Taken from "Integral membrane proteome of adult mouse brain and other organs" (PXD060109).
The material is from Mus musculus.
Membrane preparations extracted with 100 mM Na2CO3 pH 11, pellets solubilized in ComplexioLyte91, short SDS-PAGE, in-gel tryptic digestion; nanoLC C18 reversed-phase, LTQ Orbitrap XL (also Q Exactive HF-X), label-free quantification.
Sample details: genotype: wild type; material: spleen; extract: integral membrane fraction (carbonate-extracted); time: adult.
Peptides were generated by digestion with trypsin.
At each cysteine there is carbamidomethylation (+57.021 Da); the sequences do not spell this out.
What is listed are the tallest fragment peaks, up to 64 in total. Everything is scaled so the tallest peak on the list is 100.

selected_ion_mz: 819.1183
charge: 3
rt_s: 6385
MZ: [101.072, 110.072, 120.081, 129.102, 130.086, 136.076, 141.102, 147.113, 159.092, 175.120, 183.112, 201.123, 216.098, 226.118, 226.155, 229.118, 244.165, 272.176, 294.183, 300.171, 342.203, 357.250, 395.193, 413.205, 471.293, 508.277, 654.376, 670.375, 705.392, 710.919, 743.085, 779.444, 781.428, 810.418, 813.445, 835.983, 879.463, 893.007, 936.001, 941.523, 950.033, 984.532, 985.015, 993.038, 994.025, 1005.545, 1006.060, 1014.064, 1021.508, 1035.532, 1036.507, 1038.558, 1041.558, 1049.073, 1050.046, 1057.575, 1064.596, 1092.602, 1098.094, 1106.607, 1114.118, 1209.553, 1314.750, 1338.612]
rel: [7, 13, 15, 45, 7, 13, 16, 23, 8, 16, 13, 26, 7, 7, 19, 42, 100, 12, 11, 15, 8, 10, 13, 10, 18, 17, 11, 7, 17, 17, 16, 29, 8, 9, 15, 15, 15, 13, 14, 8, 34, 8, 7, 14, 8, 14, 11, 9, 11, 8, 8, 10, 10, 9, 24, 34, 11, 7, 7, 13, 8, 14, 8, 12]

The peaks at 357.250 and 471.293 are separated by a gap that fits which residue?
The gap is 114.043, which matches asparagine (N), residue mass 114.043.

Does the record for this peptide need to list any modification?
No, none.

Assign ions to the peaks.
147.113 is y1+; 244.165 is y2+; 357.250 is y3+; 471.293 is y4+; 813.445 is y7+; 1038.558 is y9+; 654.376 is y11++; 710.919 is y12++; 779.444 is y13++; 835.983 is y14++; 893.007 is y15++; 950.033 is y16++; 1014.064 is y17++; 1057.575 is y18++; 705.392 is y18+++; 1114.118 is y19++; 743.085 is y19+++; 781.428 is y20+++; 229.118 is b2+; 342.203 is b3+; 1035.532 is b9+; 993.038 is b17++; 1050.046 is b18++; 1106.607 is b19++; 129.102 is y1-H2O+; 130.086 is y1-NH3+; 226.155 is y2-H2O+; 1005.545 is y17-NH3++; 1049.073 is y18-NH3++; 984.532 is b17-NH3++; 1098.094 is b19-NH3++; 201.123 is a2+; 216.098 is internal SQ; 226.118 is internal PQ; 101.072 is Imm-Q; 110.072 is Imm-H

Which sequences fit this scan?
LDLSQNNLHILRPQNLDNLPK
Estimated probability: 99%
Runners-up: none close